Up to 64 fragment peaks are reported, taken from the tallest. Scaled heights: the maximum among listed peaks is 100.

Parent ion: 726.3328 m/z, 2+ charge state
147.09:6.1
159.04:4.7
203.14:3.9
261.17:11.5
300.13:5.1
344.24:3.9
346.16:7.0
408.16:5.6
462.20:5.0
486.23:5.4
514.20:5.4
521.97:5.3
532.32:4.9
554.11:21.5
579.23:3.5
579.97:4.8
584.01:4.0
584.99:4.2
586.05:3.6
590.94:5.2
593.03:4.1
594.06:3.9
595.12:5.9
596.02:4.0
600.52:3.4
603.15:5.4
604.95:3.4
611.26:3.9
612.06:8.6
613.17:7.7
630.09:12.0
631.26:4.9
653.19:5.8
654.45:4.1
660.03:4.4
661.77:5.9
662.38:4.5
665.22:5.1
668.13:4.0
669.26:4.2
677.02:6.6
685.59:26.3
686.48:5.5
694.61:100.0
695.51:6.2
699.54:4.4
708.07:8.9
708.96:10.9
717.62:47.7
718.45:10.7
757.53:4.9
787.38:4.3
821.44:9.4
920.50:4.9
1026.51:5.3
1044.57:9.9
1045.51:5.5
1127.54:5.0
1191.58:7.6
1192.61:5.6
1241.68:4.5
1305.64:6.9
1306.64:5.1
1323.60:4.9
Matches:
1. ETDWVRQEM[Oxidation]NK [very strong]
Modifications: oxidation on M9
Molecular formula: C60H94N18O22S
Monoisotopic mass: 1450.6511 Da
Error: -0.0 ppm
Intensity explained: 33%
Backbone bonds with an ion: 7 of 10
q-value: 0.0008
Neutral mass: 1450.651 Da
Order not shown by the fragments: E1-D3, Q7-E8
Labelled peaks:
147.09: y1
159.04: imm. W
203.14: a2
261.17: y2
346.16: b3
408.16: y3
514.20: b4-H2O
532.32: b4
554.11: y8(2+)
631.26: b5
717.62: precursor-H2O(2+)
787.38: b6
821.44: y6
920.50: y7
1026.51: b8-H2O
1044.57: b8
1045.51: b8+i
1191.58: b9
1192.61: b9+i

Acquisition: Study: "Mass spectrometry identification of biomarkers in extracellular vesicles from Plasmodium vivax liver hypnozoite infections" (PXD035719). Conditions of this sample: material: plasma extracellular vesicles. Protease used: trypsin. Spectra were recorded on Orbitrap Fusion Lumos using HCD fragmentation. Fragment masses are of low resolution, good to about 0.5 m/z.